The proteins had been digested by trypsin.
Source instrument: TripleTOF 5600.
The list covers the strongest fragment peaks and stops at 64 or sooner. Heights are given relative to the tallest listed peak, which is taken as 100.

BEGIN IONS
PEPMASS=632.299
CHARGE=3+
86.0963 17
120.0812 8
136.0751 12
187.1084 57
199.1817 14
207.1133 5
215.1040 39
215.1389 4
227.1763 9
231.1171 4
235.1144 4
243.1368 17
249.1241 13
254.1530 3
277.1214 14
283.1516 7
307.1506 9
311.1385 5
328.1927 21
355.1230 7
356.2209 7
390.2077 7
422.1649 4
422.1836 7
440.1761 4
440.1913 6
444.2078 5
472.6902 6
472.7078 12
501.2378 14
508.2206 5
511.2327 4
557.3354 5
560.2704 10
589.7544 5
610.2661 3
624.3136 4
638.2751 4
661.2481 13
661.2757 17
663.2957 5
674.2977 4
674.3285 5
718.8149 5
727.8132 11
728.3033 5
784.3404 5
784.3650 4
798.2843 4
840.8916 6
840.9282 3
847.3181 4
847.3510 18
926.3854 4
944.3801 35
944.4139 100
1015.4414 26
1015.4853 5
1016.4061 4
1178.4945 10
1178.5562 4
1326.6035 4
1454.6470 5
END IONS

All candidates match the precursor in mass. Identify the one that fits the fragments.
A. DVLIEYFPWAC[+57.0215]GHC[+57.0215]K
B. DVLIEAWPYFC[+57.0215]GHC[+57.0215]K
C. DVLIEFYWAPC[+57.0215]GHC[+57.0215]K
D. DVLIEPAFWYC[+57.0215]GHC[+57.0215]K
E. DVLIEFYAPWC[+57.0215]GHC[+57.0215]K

Best fit: E

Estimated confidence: near certain, 99%
Assignments: 86.0963 -> imm(L/I), 120.0812 -> imm(F), 136.0751 -> imm(Y), 187.1084 -> a(2), 199.1817 -> int LI-CO, 215.1040 -> b(2), 215.1389 -> int IE-CO, 227.1763 -> int LI, 243.1368 -> int IE, 249.1241 -> int EF-CO, 277.1214 -> int EF, 307.1506 -> y(2), 311.1385 -> int FY, 328.1927 -> b(3), 355.1230 -> int C[+57.0215]GH, 356.2209 -> int LIE, 390.2077 -> int IEF, 444.2078 -> y(3), 472.6902 -> y(7)(2+), 508.2206 -> y(8)(2+), 589.7544 -> y(9)(2+), 661.2481 -> y(5), 663.2957 -> y(10)(2+), 718.8149 -> y(11)-H2O(2+), 727.8132 -> y(11)(2+), 784.3404 -> y(12)(2+), 798.2843 -> int PWC[+57.0215]GHC[+57.0215], 840.8916 -> y(13)(2+), 847.3181 -> y(6), 944.3801 -> y(7), 1015.4414 -> y(8), 1178.4945 -> y(9)